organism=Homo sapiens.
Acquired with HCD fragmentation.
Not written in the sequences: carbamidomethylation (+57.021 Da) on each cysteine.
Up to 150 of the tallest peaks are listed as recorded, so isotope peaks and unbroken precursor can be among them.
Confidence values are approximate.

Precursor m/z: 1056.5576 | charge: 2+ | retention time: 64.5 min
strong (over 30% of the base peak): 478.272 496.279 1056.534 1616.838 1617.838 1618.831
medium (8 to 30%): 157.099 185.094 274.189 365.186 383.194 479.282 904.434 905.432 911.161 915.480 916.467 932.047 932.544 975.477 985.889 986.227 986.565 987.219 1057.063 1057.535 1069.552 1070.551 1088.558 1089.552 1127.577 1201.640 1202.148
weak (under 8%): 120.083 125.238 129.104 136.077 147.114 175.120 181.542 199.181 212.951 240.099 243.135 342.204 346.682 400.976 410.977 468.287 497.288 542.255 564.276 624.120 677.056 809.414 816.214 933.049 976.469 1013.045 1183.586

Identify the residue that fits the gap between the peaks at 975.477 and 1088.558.
The gap comes to 113.081. The residue that fits is leucine or isoleucine (L/I), residue mass 113.084.

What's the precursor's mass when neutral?
With 1.00728 as the proton mass, (m/z − 1.00728) × 2 = 2111.101 Da.

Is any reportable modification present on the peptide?
No, nothing to report.

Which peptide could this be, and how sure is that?
SPPTLPGNFLIAGSWANDVR
Assignment confidence: 99%

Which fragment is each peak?
120.083 (imm F), 157.099 (a(2)), 175.120 (y(1)), 185.094 (b(2)), 274.189 (y(2)), 365.186 (b(4)-H2O), 383.194 (b(4)), 468.287 (a(5)), 478.272 (b(5)-H2O), 496.279 (b(5)), 497.288 (b(5) iso1), 904.434 (y(8)), 905.432 (y(8) iso1), 975.477 (y(9)), 1013.045 (y(19)^2), 1070.551 (y(10)-H2O), 1088.558 (y(10)), 1201.640 (y(11)), 1616.838 (y(15)), 1617.838 (y(15) iso1), 1618.831 (y(15) iso2)

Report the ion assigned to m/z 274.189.
The peak at m/z 274.189 is the ion y(2), which here means the last 2 residues (VR), charge 1+.

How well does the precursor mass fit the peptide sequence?
The error is +9.8 ppm, given a calculated m/z of 1056.5473.